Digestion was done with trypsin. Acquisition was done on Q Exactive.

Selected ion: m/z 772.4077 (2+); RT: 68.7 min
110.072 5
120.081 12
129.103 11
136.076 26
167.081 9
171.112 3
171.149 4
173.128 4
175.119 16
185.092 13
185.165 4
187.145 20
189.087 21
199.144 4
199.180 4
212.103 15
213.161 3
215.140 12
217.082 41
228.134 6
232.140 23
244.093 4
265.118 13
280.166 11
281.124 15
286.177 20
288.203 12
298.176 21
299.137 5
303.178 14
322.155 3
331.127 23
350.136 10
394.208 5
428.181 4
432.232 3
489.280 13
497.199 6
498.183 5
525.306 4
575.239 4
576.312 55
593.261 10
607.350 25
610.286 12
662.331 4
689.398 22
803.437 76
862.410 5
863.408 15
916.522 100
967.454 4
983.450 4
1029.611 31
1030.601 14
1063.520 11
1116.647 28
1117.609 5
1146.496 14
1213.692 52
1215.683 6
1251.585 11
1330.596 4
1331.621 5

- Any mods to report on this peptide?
  No.

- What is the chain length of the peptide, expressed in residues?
  The peptide is 15 residues long.

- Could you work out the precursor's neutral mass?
  Result 1542.801 Da; calc: (m/z − 1.00728) × 2.

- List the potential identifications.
  SENPSIINISSVAGR, 99%

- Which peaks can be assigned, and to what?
  - y1, 175.12
- y2, 232.14
- y3, 303.18
- y5, 489.28
- y6, 576.31
- y7, 689.40
- y8, 803.44
- y9, 916.52
- y10, 1029.61
- y11, 1116.65
- y12, 1213.69
- y12^2, 607.35
- b2, 217.08
- b3, 331.13
- b4, 428.18
- b5-H2O, 497.20
- b5-NH3, 498.18
- b6-H2O, 610.29
- a2, 189.09
- PS-H2O internal, 167.08
- VA internal, 171.11
- PS internal, 185.09
- NP internal, 212.10
- IN internal, 228.13
- EN internal, 244.09
- PSI-H2O internal, 280.17
- NPS-H2O internal, 281.12
- PSI internal, 298.18
- NPS internal, 299.14
- PSIIN internal, 525.31

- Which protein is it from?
  Short-chain dehydrogenase/reductase SDR (Pden_3572, A1B7Z6), residues 127 to 141.

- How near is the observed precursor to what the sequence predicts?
  Theoretical m/z 772.4074; mass error +0.4 ppm.

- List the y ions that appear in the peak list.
  y1, y2, y3, y5, y6, y7, y8, y9, y10, y11 and y12.